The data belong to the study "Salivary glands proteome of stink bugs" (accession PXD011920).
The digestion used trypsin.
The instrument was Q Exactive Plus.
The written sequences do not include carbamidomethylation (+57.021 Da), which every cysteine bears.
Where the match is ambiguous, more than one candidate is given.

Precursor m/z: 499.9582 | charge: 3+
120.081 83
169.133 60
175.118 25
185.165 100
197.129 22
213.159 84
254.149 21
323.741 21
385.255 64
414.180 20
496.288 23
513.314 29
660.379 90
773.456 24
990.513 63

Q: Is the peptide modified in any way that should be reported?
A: Modifications to report: none.

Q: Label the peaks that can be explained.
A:
175.118,y1 +R
385.255,y3 +PL
513.314,y4 +Q
660.379,y5 +F
773.456,y6 +L
990.513,y8 +GC
213.159,b2 +LV
496.288,y4-NH3
185.165,a2
169.133,internal VP-CO
197.129,internal VP
254.149,internal PVG
414.180,internal PVGC
120.081,imm(F)

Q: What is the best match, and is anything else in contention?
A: LVVPVGCLFQPLR
Confidence: secure

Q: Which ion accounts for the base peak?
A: The signal at m/z 185.165 is annotated a2: the first 2 residues (LV), charge 1+, minus CO.

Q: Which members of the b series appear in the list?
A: b2.